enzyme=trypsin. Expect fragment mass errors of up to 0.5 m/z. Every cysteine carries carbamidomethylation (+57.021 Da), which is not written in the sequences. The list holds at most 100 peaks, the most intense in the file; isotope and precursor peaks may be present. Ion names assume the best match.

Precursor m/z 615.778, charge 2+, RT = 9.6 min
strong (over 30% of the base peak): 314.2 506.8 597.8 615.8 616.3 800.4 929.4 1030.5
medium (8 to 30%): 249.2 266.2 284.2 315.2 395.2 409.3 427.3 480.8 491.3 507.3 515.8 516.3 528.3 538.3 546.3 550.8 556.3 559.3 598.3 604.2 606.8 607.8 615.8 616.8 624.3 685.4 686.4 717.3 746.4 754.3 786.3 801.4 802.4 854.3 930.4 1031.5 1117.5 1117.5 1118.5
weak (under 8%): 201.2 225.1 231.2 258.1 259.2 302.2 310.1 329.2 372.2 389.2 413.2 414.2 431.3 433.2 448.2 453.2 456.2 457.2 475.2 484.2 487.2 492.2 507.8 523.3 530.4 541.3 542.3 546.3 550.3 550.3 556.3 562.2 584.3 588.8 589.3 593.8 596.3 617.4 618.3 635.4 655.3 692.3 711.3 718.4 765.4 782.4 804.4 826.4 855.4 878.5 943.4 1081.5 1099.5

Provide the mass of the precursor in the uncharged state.
First m/z − 1.00728, then × 2: 1229.541 Da.

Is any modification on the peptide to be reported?
No, there is none to report.

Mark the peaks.
314.2 y3 +HSA | 427.3 y4 +I | 556.3 y5 +E | 685.4 y6 +E | 800.4 y7 +D | 929.4 y8 +E | 1030.5 y9 +T | 515.8 y9(2+) | 1117.5 y10 +S | 559.3 y10(2+) | 201.2 b2 +LS | 302.2 b3 +T | 431.3 b4 +E | 546.3 b5 +D | 804.4 b7 +EE | 409.3 y4-18 | 538.3 y5-18 | 782.4 y7-18 | 506.8 y9-18(2+) | 1099.5 y10-18 | 284.2 b3-18 | 413.2 b4-18 | 528.3 b5-18 | 786.3 b7-18 | 606.8 parent-18(2+) | 801.4 y7+i | 930.4 y8+i | 1031.5 y9+i | 1118.5 y10+i

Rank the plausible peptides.
LSTEDEEIHSA [very strong]

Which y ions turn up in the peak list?
y3, y4, y5, y6, y7, y8, y9 and y10.

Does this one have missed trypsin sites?
None were missed.

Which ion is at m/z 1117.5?
Identity of m/z 1117.5: y10 - the last 10 residues (STEDEEIHSA), charge 1+.